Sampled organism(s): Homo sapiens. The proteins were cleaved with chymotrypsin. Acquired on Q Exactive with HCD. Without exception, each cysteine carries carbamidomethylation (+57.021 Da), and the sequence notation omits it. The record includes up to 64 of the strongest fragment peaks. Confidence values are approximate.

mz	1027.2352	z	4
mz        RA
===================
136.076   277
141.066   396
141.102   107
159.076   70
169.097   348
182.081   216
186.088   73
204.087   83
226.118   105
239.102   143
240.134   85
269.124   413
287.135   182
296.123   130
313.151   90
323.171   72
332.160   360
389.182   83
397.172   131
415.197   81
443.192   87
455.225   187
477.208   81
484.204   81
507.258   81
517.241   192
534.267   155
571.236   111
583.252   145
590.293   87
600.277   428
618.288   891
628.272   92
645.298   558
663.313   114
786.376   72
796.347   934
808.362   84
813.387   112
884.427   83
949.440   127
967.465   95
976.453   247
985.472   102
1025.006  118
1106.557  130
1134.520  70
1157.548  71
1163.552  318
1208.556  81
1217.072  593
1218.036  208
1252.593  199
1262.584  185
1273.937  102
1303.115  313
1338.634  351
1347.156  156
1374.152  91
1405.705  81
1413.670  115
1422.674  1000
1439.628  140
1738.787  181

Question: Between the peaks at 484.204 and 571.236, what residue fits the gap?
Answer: gap=87.032; residue=serine (S); residue mass=87.032

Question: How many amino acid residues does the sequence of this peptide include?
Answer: A total of 40 residues.

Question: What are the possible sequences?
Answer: GTQPAYPAYGQQPAATAPTRPQDGNKPTETSQPQSSTGGY, probability 99%

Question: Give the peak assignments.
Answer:
| m/z | ion |
|---|---|
| 136.076 | Imm-Y |
| 141.066 | b2-H2O |
| 141.102 | internal PA-CO |
| 159.076 | b2 |
| 169.097 | internal PA |
| 182.081 | y1 |
| 186.088 | internal GQ |
| 226.118 | internal QP |
| 239.102 | y2 |
| 240.134 | internal PAA |
| 269.124 | b3-H2O |
| 287.135 | b3 |
| 296.123 | y3 |
| 313.151 | internal SQP |
| 332.160 | internal PAY |
| 389.182 | internal PAYG |
| 397.172 | y4 |
| 415.197 | internal DGNK |
| 455.225 | b5 |
| 477.208 | internal YGQQ |
| 484.204 | y5 |
| 517.241 | internal PAYGQ |
| 571.236 | y6 |
| 590.293 | a6 |
| 600.277 | b6-H2O |
| 618.288 | b6 |
| 645.298 | internal PAYGQQ |
| 663.313 | internal PAYPAY |
| 786.376 | b8 |
| 796.347 | y8 |
| 949.440 | b9 |
| 1134.520 | b11 |
| 1163.552 | y34+++ |
| 1208.556 | y23-NH3++ |
| 1217.072 | y23++ |
| 1252.593 | y24++ |
| 1262.584 | b12 |
| 1273.937 | y37+++ |
| 1303.115 | y25++ |
| 1338.634 | y26++ |
| 1374.152 | y27++ |
| 1422.674 | y28++ |
| 1439.628 | y14 |
| 1738.787 | y17 |